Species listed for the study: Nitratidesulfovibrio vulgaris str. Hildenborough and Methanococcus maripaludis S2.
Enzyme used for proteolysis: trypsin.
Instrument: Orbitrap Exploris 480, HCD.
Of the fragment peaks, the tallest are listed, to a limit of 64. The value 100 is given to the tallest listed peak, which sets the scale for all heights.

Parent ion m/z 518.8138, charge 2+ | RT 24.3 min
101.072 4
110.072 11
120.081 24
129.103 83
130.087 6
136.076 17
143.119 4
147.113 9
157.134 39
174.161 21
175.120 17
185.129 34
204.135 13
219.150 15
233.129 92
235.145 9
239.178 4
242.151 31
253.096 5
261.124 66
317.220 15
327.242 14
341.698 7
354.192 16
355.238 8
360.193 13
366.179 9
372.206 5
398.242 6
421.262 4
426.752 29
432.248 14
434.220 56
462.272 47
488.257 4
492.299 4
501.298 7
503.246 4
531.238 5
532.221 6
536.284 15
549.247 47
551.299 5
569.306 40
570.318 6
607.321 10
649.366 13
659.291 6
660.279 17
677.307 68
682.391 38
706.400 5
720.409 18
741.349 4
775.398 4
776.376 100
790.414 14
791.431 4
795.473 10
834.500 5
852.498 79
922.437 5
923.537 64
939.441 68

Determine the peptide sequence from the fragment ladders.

With a charge of 2+, the precursor at m/z 518.8138 amounts to 1035.613 Da as a neutral molecule.

y series from the C-terminal end, starting value H2O + H+ (19.018):
y1 147.113: +128.095 = K
y2 204.135: +57.022 = G
y3 317.220: +113.085 = L/I
y4 432.248: +115.028 = D
y5 569.306: +137.058 = H
y6 682.391: +113.085 = L/I
y7 795.473: +113.082 = L/I
y8 852.498: +57.025 = G
y9 923.537: +71.039 = A
Gap between the last y ion and the whole peptide (MH+): 113.08 = L/I

In the b series, reading runs from the N-terminus and begins at a proton (1.007):
b2 185.129: +184.122 = a gap, perhaps A + L/I
b3 242.151: +57.022 = G
b4 355.238: +113.087 = L/I
b? 720.409: +365.171 = a gap, left open
End of the b ladder to MH+ - H2O: 298.20 = a gap, left open

The matching peptide is IAGLLHDLGK; 1035.608 Da is its calculated mass. Telling L from I takes more than these masses.

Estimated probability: 99%
Assigned peaks:
| m/z | ion |
|---|---|
| 110.072 | imm. H |
| 129.103 | y1-H2O |
| 130.087 | y1-NH3 |
| 147.113 | y1 |
| 157.134 | a2 |
| 185.129 | b2 |
| 204.135 | y2 |
| 242.151 | b3 |
| 317.220 | y3 |
| 327.242 | a4 |
| 341.698 | y6++ |
| 355.238 | b4 |
| 366.179 | int(LHD) |
| 398.242 | y7++ |
| 426.752 | y8++ |
| 432.248 | y4 |
| 462.272 | y9++ |
| 551.299 | y5-H2O |
| 569.306 | y5 |
| 682.391 | y6 |
| 720.409 | b7 |
| 795.473 | y7 |
| 852.498 | y8 |
| 923.537 | y9 |